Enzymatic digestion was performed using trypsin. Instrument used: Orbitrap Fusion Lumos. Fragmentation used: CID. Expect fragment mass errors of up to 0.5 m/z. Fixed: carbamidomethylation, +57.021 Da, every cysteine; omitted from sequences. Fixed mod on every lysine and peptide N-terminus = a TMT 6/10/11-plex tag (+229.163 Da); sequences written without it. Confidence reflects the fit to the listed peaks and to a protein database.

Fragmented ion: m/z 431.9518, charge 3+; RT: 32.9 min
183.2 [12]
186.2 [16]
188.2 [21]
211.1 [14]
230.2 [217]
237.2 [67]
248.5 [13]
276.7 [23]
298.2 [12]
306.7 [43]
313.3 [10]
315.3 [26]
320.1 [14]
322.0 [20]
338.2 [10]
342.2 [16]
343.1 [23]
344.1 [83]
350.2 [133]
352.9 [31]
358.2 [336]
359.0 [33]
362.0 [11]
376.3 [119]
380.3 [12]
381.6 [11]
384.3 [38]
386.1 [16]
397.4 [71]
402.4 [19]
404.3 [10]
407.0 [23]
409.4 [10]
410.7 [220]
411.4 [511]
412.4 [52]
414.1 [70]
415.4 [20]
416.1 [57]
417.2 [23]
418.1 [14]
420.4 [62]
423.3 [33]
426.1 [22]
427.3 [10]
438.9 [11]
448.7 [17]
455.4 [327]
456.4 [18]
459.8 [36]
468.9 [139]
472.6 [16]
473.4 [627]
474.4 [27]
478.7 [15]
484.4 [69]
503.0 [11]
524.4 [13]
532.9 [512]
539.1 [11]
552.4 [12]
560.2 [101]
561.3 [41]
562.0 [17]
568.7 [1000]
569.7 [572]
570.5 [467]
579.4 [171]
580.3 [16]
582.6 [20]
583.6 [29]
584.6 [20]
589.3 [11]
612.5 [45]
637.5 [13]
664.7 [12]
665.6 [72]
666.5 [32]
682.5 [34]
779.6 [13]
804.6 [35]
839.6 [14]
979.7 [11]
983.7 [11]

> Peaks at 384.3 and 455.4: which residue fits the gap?
Measured gap 71.1 versus residue mass 71.0: a match to alanine (A).

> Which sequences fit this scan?
PGAPLRPK - very strong, 99%

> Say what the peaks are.
376.3,y_1
473.4,y_2
237.2,y_2^2
315.3,y_3^2
420.4,y_5^2
484.4,y_7^2
384.3,b_2
455.4,b_3
276.7,b_4^2
665.6,b_5
411.4,b_6^2
459.8,b_7^2
358.2,y_1-H2O
612.5,y_3-NH3
804.6,b_6-NH3
426.1,precursor-H2O^3
456.4,b_3 M+1
474.4,y_2 M+1
666.5,b_5 M+1

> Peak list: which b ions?
b2, b3, b4, b5, b6 and b7.